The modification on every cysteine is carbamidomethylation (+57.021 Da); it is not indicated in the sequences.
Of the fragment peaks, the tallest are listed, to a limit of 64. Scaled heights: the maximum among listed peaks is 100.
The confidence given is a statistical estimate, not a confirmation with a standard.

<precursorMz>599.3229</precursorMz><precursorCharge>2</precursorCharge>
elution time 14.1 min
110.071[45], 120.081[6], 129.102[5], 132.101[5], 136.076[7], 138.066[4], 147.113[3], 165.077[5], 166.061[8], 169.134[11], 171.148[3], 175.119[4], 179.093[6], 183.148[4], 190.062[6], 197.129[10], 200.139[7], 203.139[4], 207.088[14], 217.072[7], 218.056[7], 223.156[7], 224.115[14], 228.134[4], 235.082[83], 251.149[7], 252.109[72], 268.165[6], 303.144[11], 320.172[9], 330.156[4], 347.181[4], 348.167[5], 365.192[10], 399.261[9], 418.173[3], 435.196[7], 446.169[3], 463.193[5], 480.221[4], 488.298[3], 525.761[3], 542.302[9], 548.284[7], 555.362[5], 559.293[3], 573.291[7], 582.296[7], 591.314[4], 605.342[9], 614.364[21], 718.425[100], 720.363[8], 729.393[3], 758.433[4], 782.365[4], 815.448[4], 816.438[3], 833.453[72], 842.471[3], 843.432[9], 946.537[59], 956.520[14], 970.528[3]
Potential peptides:
1) NHLDYRPVAL: high
Modified residues: none
Elemental formula: C54H84N16O15
Theoretical neutral mass: 1196.6302 Da
Precursor error: +0.9 ppm
Matched intensity: 73%
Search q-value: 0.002
Organism: Homo sapiens
Peptide ends: one end was not made by the enzyme
Assignments: y_6 (718.425) | b_2-NH3 (235.082) | b_2 (252.109) | y_7 (833.453) | y_8 (946.537) | immonium H (110.071) | a_2 (224.115) | internal PV-CO (169.134) | internal PV (197.129) | b_3 (365.192) | y_4 (399.261) | internal YR (320.172) | y_9(2+) (542.302) | internal HL-CO (223.156) | internal HL (251.149) | immonium Y (136.076) | internal LDYR (548.284) | internal DYR (435.196) | internal PVA (268.165) | b_3-NH3 (348.167) | b_4-NH3 (463.193) | y_5 (555.362) | y_1 (132.101) | y_2 (203.139) | b_4 (480.221) | b_3-H2O (347.181) | b_6-NH3 (782.365) | y_7-H2O (815.448)

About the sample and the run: The sample under study is from Homo sapiens. The study aimed to identify proteins that interact with or are modified by Nedd8 in breast cancer cells. Flag-tagged Nedd8 was stably expressed in MCF-7 cells, pulled down from whole cell extracts with anti-Flag affinity gel, and analysed by mass spectrometry. Protease for the digest: trypsin. Instrument: Q Exactive, HCD.